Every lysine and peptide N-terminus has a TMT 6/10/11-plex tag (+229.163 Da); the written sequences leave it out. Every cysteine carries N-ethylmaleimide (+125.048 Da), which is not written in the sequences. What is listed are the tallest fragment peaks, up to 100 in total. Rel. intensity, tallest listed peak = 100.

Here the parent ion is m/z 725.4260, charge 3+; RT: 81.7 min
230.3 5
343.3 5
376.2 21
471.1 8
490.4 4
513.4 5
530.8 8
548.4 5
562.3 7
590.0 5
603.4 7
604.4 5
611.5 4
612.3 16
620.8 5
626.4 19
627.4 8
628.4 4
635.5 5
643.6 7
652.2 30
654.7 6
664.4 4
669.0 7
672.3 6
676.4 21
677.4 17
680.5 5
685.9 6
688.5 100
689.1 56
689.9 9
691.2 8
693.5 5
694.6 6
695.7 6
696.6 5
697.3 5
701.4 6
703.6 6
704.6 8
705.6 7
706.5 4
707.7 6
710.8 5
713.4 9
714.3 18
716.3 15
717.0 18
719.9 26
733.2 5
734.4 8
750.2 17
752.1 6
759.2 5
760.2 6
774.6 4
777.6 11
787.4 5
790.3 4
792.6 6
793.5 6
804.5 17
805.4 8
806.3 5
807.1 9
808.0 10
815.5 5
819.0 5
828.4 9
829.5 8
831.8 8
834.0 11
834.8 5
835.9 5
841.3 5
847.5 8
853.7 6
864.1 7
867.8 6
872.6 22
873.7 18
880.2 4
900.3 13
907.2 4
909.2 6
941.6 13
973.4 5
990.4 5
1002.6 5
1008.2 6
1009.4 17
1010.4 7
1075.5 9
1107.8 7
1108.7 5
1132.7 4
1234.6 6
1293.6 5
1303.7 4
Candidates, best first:
#1 LGLLVFPYTHQNWK, 0.99
Mods: only the fixed ones
Chemical formula: C100[13C]8H162N22[15N]2O23
Monoisotopic mass: 2173.2454 Da
Share of listed intensity explained: 25%
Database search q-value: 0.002
Organism: Mus musculus
Order taken from the database: G2-L3, V5-F6
Labelled peaks:
652.2	y8++
872.6	b6
676.4	y3
376.2	y1
626.4	b4
750.2	b11++
804.5	y4
900.3	b13++
941.6	y5
807.1	b12++
627.4	b4 13C
805.4	y4 13C
562.3	y2
603.4	y7++
685.9	b10++
787.4	y4-NH3
513.4	b3
343.3	b1
1132.7	b8

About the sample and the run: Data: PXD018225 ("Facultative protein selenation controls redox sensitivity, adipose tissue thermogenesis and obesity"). The sample was obtained from Mus musculus. Digestion was done with trypsin. Spectra from LTQ Orbitrap Velos, fragmentation method CID. Fragment m/z values are accurate only to about 0.5.